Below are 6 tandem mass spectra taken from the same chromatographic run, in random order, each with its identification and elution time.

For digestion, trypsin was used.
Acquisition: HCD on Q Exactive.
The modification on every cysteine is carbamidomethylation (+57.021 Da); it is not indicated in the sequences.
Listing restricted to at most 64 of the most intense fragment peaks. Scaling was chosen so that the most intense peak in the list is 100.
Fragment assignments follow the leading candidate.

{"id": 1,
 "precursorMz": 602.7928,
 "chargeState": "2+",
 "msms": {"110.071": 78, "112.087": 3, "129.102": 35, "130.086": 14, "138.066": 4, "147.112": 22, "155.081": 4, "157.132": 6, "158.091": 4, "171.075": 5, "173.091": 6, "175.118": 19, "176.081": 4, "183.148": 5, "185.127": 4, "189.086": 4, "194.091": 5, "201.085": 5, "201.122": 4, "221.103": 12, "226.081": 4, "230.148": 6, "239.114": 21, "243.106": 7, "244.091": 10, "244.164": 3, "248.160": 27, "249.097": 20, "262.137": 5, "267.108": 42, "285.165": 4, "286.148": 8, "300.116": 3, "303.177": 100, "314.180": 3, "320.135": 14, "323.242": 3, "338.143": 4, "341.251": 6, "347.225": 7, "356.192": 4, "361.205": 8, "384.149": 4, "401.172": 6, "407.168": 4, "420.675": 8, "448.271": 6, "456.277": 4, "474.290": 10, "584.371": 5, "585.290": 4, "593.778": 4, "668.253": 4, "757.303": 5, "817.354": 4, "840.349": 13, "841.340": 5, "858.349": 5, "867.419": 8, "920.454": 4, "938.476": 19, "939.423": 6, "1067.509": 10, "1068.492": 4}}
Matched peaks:
ion	m/z
y1 +K	147.112
y2 +T	248.160
y3 +V	347.225
y4 +T	448.271
y9	867.419
y10 +A	938.476
y11 +E	1067.509
b2 +HE	267.108
b3 +A	338.143
b8	757.303
b9 +T	858.349
y1-H2O	129.102
y1-NH3	130.086
y2-H2O	230.148
y10-H2O	920.454
b2-H2O	249.097
b3-H2O	320.135
b4-H2O	407.168
b7-H2O	668.253
b9-H2O	840.349
b9-H2O^2+	420.675
b10-H2O	939.423
a2	239.114
precursor-H2O^2+	593.778
internal AT-H2O	155.081
internal AT	173.091
internal EA	201.085
internal TV	201.122
imm. H	110.071
Putative peptide: HEASSSSATVTK (near certain)
RT: 3.3 min

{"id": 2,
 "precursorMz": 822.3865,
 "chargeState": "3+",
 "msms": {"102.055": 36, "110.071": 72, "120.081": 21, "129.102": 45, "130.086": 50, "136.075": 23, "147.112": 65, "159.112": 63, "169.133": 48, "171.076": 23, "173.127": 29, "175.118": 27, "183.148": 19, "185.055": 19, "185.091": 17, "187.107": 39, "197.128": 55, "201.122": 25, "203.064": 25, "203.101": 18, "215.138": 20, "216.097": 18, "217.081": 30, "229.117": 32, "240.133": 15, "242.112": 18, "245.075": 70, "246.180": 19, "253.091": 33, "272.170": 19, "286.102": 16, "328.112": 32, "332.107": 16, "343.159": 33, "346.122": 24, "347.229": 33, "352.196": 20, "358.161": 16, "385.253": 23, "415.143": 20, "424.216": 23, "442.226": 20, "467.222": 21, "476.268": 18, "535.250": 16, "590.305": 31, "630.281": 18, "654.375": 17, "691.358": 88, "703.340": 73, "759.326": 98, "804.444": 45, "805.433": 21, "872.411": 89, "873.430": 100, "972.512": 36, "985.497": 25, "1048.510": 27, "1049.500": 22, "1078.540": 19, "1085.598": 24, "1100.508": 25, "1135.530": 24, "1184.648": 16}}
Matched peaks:
ion	m/z
y1 +K	147.112
y2 +V	246.180
y3 +T	347.229
y4 +E	476.268
y5 +N	590.305
y6 +T	691.358
y7 +I	804.444
y9 +DE	1048.510
b2 +IT	215.138
b3 +H	352.196
b4 +D	467.222
b5 +Y	630.281
b6 +E	759.326
b7 +I	872.411
b8 +I	985.497
y1-H2O	129.102
y1-NH3	130.086
b2-H2O	197.128
internal TV-CO	173.127
internal SD-H2O	185.055
internal TV	201.122
internal SD	203.064
internal TN	216.097
internal DE-CO	217.081
internal ID	229.117
internal DE	245.075
internal HD	253.091
internal DET-H2O	328.112
internal SDE	332.107
internal DET	346.122
internal IDE	358.161
imm. E	102.055
imm. H	110.071
imm. Y	136.075
Putative peptide: ITHDYEIIDETSDEITNETVK (near certain)
RT: 104.3 min

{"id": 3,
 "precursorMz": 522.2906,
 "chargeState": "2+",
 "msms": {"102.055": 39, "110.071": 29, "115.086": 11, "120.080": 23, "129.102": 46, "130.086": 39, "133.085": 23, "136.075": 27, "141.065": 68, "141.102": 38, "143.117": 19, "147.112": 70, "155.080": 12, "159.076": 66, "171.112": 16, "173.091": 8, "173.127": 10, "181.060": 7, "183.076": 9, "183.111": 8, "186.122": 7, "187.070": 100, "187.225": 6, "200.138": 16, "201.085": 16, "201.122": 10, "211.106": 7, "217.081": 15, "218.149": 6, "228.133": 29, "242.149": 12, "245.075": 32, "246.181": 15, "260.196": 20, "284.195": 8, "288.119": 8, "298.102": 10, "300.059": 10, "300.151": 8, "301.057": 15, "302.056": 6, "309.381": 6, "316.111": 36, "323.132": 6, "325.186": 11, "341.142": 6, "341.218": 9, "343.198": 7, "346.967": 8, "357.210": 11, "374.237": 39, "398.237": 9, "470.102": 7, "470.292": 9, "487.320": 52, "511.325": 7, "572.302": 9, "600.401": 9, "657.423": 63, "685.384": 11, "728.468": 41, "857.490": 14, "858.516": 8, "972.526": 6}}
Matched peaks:
ion	m/z
y1 +K	147.112
y2 +L	260.196
y3 +N	374.237
y4 +L	487.320
y5 +L	600.401
y6 +G	657.423
y7 +A	728.468
y9 +DE	972.526
b2 +AD	187.070
b3 +E	316.111
y1-H2O	129.102
y1-NH3	130.086
y3-NH3	357.210
y4-NH3	470.292
b3-H2O	298.102
a2	159.076
a3	288.119
internal GL-CO	143.117
internal GL	171.112
internal EA-CO	173.091
internal EA-H2O	183.076
internal LN-CO	200.138
internal EA	201.085
internal DE-CO	217.081
internal LN	228.133
internal AGL	242.149
internal DE	245.075
internal GLL	284.195
internal LLN	341.218
internal GLLN	398.237
imm. E	102.055
Putative peptide: ADEAGLLNLK (near certain)
RT: 74.2 min

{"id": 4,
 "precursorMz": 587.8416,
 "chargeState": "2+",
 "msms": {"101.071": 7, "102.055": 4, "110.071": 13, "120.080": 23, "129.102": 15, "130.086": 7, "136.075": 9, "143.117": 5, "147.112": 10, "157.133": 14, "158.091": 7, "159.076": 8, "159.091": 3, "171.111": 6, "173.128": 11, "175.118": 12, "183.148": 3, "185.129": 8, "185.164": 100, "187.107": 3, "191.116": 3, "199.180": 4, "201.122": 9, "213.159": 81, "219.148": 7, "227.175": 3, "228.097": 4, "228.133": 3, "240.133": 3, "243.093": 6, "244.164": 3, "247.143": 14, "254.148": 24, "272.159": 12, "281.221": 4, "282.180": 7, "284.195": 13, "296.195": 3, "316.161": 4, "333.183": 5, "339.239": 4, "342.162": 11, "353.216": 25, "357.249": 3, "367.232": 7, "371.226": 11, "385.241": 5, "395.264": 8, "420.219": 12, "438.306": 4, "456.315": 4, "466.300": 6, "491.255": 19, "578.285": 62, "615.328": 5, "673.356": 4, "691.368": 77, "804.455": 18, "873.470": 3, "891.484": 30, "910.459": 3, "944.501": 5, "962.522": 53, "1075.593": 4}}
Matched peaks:
ion	m/z
y1 +R	175.118
y3 +TG	333.183
y4 +S	420.219
y5 +A	491.255
y6 +S	578.285
y7 +L	691.368
y8 +I	804.455
y9 +S	891.484
y10 +A	962.522
b2 +VL	213.159
b3 +A	284.195
b4 +S	371.226
y1-NH3	158.091
y3-NH3	316.161
y7-H2O	673.356
y9-H2O	873.470
b4-H2O	353.216
b5-H2O	466.300
a2	185.164
internal LA-CO	157.133
internal AS	159.076
internal SI-CO	173.128
internal LA	185.129
internal IL-CO	199.180
internal SI	201.122
internal IL	227.175
internal LAS-H2O	254.148
internal LAS	272.159
internal LASI	385.241
Putative peptide: VLASILSASTGR (near certain)
RT: 78.1 min

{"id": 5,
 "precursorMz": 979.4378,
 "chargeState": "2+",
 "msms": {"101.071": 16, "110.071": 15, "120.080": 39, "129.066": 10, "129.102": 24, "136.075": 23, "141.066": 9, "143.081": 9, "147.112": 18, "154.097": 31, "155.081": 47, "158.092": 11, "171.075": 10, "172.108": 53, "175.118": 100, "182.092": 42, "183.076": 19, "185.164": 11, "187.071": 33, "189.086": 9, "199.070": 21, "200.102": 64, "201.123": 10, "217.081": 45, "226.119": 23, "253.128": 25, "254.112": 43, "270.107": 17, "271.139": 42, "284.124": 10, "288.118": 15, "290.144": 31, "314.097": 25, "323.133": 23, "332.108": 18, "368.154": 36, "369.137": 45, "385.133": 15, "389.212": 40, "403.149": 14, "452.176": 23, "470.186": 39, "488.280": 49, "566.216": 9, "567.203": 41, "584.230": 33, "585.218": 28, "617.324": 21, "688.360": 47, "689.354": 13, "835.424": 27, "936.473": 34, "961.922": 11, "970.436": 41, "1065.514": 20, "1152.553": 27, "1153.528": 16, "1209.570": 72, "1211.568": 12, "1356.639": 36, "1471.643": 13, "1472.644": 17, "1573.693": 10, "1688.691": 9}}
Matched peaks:
ion	m/z
y1 +R	175.118
y2 +D	290.144
y3 +V	389.212
y4 +V	488.280
y5 +E	617.324
y6 +A	688.360
y7 +F	835.424
y8 +T	936.473
y9 +E	1065.514
y10 +S	1152.553
y11 +G	1209.570
y12 +F	1356.639
b2 +QA	200.102
b3 +A	271.139
y1-NH3	158.092
b2-H2O	182.092
b2-NH3	183.076
b3-H2O	253.128
b3-NH3	254.112
b4-H2O	368.154
b4-NH3	369.137
b5-NH3	470.186
b6-H2O	584.230
b6-NH3	585.218
a1	101.071
a2	172.108
precursor-H2O^2+	970.436
internal AA	143.081
internal AD	187.071
internal DT-CO	189.086
internal DT-H2O	199.070
internal DT	217.081
internal ADT-H2O	270.107
internal ADT	288.118
internal DTD-H2O	314.097
internal DTD	332.108
imm. F	120.080
Putative peptide: QAADTDFGSETFAEVVDR (near certain)
RT: 114.0 min

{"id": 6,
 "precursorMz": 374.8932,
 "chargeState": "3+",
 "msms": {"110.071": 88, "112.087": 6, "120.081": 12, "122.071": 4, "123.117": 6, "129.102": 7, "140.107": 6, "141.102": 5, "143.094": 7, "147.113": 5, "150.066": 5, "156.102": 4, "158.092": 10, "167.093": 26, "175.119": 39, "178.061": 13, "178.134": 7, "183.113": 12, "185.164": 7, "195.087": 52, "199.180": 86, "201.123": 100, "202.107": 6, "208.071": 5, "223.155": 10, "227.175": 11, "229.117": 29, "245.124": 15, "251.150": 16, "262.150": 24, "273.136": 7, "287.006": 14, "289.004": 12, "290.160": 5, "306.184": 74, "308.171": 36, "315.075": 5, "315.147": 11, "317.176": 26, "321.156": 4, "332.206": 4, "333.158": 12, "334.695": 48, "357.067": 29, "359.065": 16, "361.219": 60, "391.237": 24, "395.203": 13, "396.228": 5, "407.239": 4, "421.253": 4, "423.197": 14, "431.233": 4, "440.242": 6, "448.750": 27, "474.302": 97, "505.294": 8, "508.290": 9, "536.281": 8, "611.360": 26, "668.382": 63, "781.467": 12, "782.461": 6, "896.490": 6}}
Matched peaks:
ion	m/z
y1 +R	175.119
y2 +S	262.150
y3 +V	361.219
y4 +L	474.302
y5 +H	611.360
y5^2+	306.184
y6 +G	668.382
y6^2+	334.695
y7 +L	781.467
y7^2+	391.237
y8 +D	896.490
y8^2+	448.750
y9^2+ +L	505.294
b2 +LL	227.175
y1-NH3	158.092
y2-NH3	245.124
y8-NH3^2+	440.242
a2	199.180
internal GH-CO	167.093
internal GH	195.087
internal LD-CO	201.123
internal HL-CO	223.155
internal LD	229.117
internal HL	251.150
internal LGH	308.171
internal GHLV	407.239
internal LGHL	421.253
internal DLGH	423.197
imm. H	110.071
imm. R-NH3	112.087
Putative peptide: LLDLGHLVSR (near certain)
RT: 92.3 min